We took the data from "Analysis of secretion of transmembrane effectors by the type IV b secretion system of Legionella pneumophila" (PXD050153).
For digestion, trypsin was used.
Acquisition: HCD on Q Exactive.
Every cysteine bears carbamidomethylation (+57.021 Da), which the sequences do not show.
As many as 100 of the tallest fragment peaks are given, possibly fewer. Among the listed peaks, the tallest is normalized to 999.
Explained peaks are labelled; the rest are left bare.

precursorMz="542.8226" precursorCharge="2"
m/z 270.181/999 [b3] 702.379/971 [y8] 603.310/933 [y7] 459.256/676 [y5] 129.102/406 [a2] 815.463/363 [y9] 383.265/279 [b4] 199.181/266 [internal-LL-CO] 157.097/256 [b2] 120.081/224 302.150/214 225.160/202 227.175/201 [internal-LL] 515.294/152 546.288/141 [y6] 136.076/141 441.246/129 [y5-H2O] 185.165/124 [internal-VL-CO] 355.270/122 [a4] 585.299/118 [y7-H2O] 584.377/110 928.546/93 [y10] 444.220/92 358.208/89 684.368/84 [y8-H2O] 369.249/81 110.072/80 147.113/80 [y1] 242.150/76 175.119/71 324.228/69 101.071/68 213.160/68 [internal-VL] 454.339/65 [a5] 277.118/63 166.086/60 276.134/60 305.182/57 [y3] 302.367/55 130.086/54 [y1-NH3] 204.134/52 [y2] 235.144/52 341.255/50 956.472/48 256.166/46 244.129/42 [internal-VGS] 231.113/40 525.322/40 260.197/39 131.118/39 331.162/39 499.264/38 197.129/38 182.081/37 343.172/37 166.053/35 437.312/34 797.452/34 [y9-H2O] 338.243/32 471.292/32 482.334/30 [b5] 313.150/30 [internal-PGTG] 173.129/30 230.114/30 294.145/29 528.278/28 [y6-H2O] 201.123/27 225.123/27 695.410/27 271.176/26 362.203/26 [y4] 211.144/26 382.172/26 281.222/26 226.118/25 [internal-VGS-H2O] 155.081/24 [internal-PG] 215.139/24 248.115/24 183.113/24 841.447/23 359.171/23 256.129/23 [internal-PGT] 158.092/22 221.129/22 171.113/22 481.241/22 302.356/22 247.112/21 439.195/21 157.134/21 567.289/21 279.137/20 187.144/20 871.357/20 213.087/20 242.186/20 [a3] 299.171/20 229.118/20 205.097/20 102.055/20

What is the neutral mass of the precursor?
The value is 1083.631 Da, the product of (m/z − 1.00728) and 2.

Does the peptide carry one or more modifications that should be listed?
No, none.

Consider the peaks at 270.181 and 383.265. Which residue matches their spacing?
The separation is 113.084, consistent with leucine or isoleucine (L/I) at residue mass 113.084.

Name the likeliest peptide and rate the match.
GVLLVGSPGTGK
Estimated probability: 99%
Competing matches: nothing close

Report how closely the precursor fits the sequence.
Against the calculated m/z of 542.8217, the error is +1.7 ppm.